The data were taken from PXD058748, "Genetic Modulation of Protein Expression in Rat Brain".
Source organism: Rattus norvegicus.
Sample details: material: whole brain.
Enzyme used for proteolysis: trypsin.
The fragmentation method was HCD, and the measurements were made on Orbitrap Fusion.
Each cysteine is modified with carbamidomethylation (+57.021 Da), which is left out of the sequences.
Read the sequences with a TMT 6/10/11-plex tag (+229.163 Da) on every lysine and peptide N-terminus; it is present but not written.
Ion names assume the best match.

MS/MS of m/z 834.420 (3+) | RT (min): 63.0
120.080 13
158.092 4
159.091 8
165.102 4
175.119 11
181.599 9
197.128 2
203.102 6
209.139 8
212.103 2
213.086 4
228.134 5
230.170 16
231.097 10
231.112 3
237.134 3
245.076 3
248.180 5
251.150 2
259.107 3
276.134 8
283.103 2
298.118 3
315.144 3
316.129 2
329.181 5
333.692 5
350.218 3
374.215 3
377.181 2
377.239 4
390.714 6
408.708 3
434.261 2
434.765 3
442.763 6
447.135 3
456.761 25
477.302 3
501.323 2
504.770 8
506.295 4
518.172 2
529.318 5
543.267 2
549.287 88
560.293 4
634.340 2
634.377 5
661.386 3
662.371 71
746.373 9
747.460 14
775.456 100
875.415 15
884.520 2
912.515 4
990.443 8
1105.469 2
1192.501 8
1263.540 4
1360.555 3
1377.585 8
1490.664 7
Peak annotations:
  175.119 y1 +R
  374.215 y3 +QA
  560.293 y4 +W
  746.373 y5 +W
  875.415 y6 +E
  990.443 y7 +D
  1105.469 y8 +D
  1192.501 y9 +S
  1263.540 y10 +A
  1377.585 y11 +N
  1490.664 y12 +I
  377.239 b1 +F
  434.261 b2 +G
  549.287 b3 +D
  662.371 b4 +I
  775.456 b5 +L
  912.515 b6 +H
  456.761 b6²⁺
  506.295 b7²⁺ +V
  158.092 y1-NH3
  543.267 y4-NH3
  1360.555 y11-NH3
  634.377 a4
  747.460 a5
  884.520 a6
  209.139 int HV-CO
  228.134 int IN
  237.134 int HV
  245.076 int DE
  251.150 int LH
  298.118 int EW-H2O
  315.144 int WQ
  316.129 int EW
  350.218 int LHV
  447.135 int SDDE
  120.080 imm(F)
  159.091 imm(W)
  230.170 whole tag
Top candidate: FGDILHVINASDDEWWQAR
ID confidence: very strong
Mods: only the fixed ones | Calculated mass: 2500.2338 Da | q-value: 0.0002 | Order not fixed by the main ion series: Q17-A18